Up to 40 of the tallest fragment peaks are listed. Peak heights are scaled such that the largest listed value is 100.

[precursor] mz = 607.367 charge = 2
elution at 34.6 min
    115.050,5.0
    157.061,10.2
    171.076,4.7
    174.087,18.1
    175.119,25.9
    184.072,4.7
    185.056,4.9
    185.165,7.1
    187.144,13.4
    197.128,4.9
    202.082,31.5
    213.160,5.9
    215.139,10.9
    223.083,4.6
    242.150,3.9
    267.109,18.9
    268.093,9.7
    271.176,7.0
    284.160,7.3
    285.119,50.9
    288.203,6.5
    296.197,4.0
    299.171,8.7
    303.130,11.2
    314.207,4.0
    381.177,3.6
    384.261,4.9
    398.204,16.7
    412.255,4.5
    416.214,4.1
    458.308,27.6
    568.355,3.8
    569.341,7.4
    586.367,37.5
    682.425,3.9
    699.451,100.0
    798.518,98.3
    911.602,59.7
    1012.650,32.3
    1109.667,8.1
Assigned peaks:
175.12: y(1) +R
288.20: y(2) +I
458.31: y(4) +GL
586.37: y(5) +Q
699.45: y(6) +L
798.52: y(7) +V
911.60: y(8) +L
1012.65: y(9) +T
202.08: b(2) +NS
303.13: b(3) +T
416.21: b(4) +L
271.18: y(2)-NH3
384.26: y(3)-NH3
569.34: y(5)-NH3
682.43: y(6)-NH3
184.07: b(2)-H2O
185.06: b(2)-NH3
285.12: b(3)-H2O
398.20: b(4)-H2O
174.09: a(2)
185.17: internal LV-CO
187.14: internal TL-CO
197.13: internal TL-H2O
213.16: internal LV
215.14: internal TL
242.15: internal LQ
296.20: internal TLV-H2O
299.17: internal LQG
314.21: internal TLV
412.26: internal LQGL
Putative IDs:
- NSTLVLQGLIR, probability 99%
Formula: C53H96N16O16
Intensity explained: 89%
Backbone bonds with an ion: 8 of 10
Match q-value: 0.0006
Residues whose order the peaks leave open: N1-S2, G8-L9

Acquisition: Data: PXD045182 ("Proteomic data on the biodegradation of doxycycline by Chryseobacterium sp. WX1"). Sampled organism(s): Chryseobacterium sp. P567. Experimental condition: strain: WX1; material: cells; time: 24 h; medium: doxycycline degradation medium. The proteins were cleaved with trypsin. Acquisition: HCD on Orbitrap Exploris 480.